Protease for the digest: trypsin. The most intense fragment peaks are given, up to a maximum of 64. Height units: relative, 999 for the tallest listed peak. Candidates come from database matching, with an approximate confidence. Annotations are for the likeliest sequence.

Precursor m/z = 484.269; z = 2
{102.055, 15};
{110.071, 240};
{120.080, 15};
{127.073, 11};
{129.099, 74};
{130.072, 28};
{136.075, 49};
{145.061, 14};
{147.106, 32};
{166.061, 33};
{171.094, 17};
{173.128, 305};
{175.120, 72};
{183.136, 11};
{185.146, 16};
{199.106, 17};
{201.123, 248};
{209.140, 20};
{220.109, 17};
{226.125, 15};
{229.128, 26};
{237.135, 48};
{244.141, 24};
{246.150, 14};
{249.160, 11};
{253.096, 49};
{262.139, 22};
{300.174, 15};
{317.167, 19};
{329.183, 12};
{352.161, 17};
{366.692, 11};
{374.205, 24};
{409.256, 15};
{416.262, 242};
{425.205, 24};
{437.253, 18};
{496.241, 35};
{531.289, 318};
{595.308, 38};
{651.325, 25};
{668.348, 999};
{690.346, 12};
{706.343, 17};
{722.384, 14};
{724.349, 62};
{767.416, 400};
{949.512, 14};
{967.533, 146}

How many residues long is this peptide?
9 amino acid residues.

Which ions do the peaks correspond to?
110.07 [imm. H], 173.13 [a2], 175.12 [y1], 201.12 [b2], 209.14 [internal VH-CO], 229.13 [y2-NH3], 237.14 [internal VH], 352.16 [internal VHD], 409.26 [a4], 416.26 [y4], 437.25 [b4], 531.29 [y5], 651.33 [y6-NH3], 668.35 [y6], 722.38 [b7], 767.42 [y7], 967.53 [prec]

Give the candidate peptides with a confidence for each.
1. SLVHDGLAR, 99%